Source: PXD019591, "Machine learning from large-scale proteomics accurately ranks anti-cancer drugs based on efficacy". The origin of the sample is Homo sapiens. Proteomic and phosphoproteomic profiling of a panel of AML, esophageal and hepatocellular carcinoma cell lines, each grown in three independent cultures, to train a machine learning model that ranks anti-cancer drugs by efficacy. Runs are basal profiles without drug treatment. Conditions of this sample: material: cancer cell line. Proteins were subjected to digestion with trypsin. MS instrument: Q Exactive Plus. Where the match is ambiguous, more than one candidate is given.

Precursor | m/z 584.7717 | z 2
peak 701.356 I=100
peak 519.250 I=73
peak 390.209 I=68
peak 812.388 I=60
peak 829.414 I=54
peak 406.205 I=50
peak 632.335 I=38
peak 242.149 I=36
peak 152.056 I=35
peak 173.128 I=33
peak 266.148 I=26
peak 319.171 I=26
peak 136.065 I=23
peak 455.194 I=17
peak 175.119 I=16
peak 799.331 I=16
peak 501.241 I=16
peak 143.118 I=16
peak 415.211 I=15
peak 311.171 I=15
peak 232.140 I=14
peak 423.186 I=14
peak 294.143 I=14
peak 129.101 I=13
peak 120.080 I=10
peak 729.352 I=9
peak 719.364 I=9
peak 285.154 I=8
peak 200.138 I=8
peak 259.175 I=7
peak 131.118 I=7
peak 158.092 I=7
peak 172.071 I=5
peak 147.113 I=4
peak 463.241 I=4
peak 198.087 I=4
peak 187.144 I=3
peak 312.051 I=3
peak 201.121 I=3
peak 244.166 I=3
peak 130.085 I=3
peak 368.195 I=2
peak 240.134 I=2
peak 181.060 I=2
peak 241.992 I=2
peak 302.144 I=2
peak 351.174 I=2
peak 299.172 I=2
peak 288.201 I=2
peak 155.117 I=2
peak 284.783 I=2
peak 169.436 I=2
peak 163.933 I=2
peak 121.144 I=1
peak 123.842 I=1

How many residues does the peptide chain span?
Its length is 11 residues.

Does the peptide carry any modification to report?
Yes; phosphorylation on S5.

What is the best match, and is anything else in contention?
AGLQS(+79.97)LEASGR
Estimated probability: 99%

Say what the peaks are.
175.119 -> y1 +R; 232.140 -> y2 +G; 319.171 -> y3 +S; 390.209 -> y4 +A; 519.250 -> y5 +E; 632.335 -> y6 +L; 799.331 -> y7 +S(+79.97); 242.149 -> b3 +AGL; 158.092 -> y1-NH3; 302.144 -> y3-NH3; 501.241 -> y5-H2O; 701.356 -> y7-H3PO4; 829.414 -> y8-H3PO4; 415.211 -> y8-H3PO4²⁺; 455.194 -> y8-H2O²⁺; 299.172 -> int(GLQ)

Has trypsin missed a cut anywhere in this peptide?
No.

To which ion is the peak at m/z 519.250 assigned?
The peak at m/z 519.250 comes from y5, that is, the last 5 residues (EASGR), charge 1+.